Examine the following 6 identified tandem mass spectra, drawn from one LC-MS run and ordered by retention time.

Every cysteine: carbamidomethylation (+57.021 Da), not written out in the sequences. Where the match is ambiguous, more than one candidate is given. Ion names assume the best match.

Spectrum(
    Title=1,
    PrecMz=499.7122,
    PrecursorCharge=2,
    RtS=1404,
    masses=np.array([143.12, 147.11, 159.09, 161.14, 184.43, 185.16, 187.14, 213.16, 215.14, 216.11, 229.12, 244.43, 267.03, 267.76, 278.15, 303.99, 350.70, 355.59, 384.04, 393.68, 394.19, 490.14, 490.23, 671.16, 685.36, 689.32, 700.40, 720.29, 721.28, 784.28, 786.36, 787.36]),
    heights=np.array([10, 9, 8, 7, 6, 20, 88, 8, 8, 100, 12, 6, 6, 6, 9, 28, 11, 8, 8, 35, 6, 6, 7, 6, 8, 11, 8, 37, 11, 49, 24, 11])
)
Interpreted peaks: 147.11 y1, 278.15 y2, 784.28 y6, 215.14 b2, 490.23 y4-64, 720.29 y6-64, 187.14 a2
Ranked matches:
1) TLDDM[+15.9949]EMK (confidence 85%)
Chemical formula: C39H67N9O17S2
Calculated monoisotopic mass: 997.4096 Da
Precursor error: +0.2 ppm
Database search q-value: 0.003

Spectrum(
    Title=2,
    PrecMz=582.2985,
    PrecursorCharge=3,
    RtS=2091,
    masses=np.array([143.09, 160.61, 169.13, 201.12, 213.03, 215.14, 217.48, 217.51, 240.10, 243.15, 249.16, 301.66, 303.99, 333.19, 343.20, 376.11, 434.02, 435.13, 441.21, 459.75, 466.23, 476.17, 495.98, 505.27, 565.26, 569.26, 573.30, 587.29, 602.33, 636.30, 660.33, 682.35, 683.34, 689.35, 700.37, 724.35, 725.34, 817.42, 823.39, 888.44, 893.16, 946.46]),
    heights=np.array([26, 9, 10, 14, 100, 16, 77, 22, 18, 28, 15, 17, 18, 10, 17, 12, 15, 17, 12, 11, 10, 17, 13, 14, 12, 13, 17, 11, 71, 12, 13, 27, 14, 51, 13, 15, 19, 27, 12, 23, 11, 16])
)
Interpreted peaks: 333.19 y3, 505.27 y5, 602.33 y6, 301.66 y6^2, 689.35 y7, 817.42 y8, 946.46 y9, 587.29 b7, 700.37 b8, 441.21 b5-18, 569.26 b7-18, 682.35 b8-18, 683.34 b8-17
Ranked matches:
1) QTAASAGLVEQSPATASR (confidence 90%)
Chemical formula: C71H121N23O28
Calculated monoisotopic mass: 1743.8751 Da
Precursor error: -0.8 ppm
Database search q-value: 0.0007

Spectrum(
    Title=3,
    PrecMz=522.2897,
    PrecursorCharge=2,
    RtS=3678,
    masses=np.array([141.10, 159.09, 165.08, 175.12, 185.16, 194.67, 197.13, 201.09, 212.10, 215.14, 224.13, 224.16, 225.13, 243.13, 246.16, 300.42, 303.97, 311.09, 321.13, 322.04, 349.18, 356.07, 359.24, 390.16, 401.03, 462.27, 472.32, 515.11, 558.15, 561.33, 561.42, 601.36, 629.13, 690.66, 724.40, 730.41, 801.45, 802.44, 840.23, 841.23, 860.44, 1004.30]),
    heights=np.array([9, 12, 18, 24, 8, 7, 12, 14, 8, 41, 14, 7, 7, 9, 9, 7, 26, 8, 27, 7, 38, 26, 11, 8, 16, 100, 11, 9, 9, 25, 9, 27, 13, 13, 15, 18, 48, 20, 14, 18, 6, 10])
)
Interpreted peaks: 175.12 y1, 246.16 y2, 359.24 y3, 472.32 y4, 601.36 y5, 730.41 y6, 801.45 y7, 243.13 b2, 225.13 b2-18, 215.14 a2
Ranked matches:
1) EIAEELLAR (confidence 99%)
Chemical formula: C45H78N12O16
Calculated monoisotopic mass: 1042.5659 Da
Precursor error: -1.0 ppm
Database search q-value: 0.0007

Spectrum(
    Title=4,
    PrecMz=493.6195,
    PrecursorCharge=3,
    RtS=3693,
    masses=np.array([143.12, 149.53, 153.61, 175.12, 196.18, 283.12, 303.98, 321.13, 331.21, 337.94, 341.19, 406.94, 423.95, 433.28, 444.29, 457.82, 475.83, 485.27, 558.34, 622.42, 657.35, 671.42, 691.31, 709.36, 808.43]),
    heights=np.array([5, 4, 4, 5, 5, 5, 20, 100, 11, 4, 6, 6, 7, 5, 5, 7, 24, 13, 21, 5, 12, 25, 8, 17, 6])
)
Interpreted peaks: 175.12 y1, 331.21 y3, 444.29 y4, 558.34 y5, 671.42 y6, 709.36 b7, 808.43 b8
Ranked matches:
1) AISHSNVVINLVGR (confidence 90%)
Chemical formula: C64H111N21O19
Calculated monoisotopic mass: 1477.8365 Da
Precursor error: +0.1 ppm
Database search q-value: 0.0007

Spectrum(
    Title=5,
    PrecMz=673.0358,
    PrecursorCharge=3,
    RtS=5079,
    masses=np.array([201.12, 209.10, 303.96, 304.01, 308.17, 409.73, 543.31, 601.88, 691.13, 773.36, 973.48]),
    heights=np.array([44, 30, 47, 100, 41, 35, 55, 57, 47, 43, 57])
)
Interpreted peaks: 543.31 y5, 773.36 y7, 973.48 y9, 209.10 b2, 308.17 b3, 409.73 b8^2, 201.12 internal VT
Ranked matches:
1) AHVPVTVNLLSIDDPAVEK (confidence 90%)
Chemical formula: C90H149N23O29
Calculated monoisotopic mass: 2016.0892 Da
Precursor error: -1.8 ppm
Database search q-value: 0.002

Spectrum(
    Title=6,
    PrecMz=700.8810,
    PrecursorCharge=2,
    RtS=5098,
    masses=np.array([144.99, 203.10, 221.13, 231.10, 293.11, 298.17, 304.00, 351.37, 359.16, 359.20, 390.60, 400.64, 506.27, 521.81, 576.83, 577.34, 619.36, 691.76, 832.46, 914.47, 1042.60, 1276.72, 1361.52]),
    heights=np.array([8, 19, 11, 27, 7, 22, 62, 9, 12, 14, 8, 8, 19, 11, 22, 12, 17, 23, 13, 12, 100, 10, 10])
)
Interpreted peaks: 359.20 y3, 506.27 y4, 619.36 y5, 832.46 y7, 1042.60 y9, 521.81 y9^2, 231.10 b2, 359.16 b3, 576.83 y10-18^2, 203.10 a2
Ranked matches:
1) TEQPLNVLFSPR (confidence 99%)
Chemical formula: C63H101N17O19
Calculated monoisotopic mass: 1399.7460 Da
Precursor error: +1.1 ppm
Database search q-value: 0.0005

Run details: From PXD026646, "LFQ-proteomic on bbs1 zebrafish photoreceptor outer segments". Species sampled: Danio rerio. Conditions of this sample: material: photoreceptor outer segments (retina); genotype: wild type sibling; time: adult, 5 months; extract: sucrose gradient enriched outer segments. Proteolysis was carried out with trypsin. Instrument: Q Exactive HF, HCD.